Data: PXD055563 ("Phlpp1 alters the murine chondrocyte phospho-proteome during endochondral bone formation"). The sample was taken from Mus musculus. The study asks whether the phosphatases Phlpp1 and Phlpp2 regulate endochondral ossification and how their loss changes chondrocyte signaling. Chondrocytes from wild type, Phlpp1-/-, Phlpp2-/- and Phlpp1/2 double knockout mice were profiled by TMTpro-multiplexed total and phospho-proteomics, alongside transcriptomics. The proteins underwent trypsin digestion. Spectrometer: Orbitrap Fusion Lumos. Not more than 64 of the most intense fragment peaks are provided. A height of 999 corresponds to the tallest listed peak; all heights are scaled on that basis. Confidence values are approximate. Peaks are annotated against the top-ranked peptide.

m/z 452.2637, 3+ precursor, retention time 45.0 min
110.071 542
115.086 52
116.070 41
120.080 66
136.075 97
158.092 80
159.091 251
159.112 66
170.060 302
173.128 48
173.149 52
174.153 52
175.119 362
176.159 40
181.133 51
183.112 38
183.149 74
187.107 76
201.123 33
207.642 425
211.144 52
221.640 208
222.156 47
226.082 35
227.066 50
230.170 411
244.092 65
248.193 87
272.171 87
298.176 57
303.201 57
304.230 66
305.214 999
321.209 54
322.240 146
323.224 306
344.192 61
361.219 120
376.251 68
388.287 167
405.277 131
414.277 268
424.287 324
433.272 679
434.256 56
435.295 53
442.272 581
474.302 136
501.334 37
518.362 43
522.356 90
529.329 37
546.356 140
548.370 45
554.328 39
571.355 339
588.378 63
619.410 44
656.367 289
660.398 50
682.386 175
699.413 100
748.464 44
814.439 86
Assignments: intact tag (305.21), b1 (442.27), imm. H (110.07), y1 (175.12), y5 (571.36), b3 (656.37), a1 (414.28), b1++ (221.64), y6-NH3 (682.39), y4 (474.30), y3 (361.22), y6 (699.41), y7 (814.44), y1-NH3 (158.09), y3-NH3 (344.19), internal PLS (298.18), y5-NH3 (554.33)
Likeliest peptide: [TMTpro]-HVDQPLSVR
Conf.: 99%
Elemental formula: C53[13C]7H100N16[15N]2O17 | Protein match: Platelet-derived growth factor receptor beta (Pdgfrb, P05622) | Neutral mass: 1353.769 Da | Order taken from the database: S7-V8